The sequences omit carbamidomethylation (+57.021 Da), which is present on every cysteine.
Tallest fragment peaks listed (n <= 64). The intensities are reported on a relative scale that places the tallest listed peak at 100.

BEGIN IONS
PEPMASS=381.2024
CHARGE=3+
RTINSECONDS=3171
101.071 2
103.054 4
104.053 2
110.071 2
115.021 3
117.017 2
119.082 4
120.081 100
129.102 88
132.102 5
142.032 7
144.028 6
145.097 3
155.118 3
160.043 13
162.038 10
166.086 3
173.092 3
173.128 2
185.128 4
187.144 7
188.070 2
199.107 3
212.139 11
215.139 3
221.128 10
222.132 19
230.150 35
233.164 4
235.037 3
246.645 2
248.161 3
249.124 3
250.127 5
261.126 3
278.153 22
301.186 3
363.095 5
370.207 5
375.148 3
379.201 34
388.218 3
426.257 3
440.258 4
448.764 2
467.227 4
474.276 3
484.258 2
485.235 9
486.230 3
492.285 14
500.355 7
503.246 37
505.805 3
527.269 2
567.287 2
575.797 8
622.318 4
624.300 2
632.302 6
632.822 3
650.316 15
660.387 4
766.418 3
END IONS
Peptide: KTASDFITKM, almost certain, 99%
Modified residues: none; Formula: C50H84N12O16S; Mass error: +0.4 ppm; Matched intensity: 55%; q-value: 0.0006; Source protein: Gelsolin (GSN, P06396); Location: 360-369; Species: Homo sapiens; Termini: one end was not made by the enzyme; Order not shown by the fragments: K1-T2, K9-M10
Fragment assignments:
y2 278.153
y3 379.201
y4 492.285
y4^2 246.645
b2 230.150
b3 301.186
b4 388.218
b5 503.246
b6 650.316
y2-NH3 261.126
y4-H2O 474.276
b2-H2O 212.139
b4-H2O 370.207
b5-H2O 485.235
b6-H2O 632.302
a6 622.318
internal-TA-CO 145.097
internal-TA 173.092
internal-IT-CO 187.144
internal-IT 215.139
internal-TASD 375.148
imm. M 104.053
imm. F 120.081

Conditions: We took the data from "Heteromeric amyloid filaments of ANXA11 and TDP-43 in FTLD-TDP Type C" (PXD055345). Taxon: Homo sapiens. The enzyme used for digestion was chymotrypsin. Fragmentation was carried out by HCD, with Q Exactive Plus as the instrument.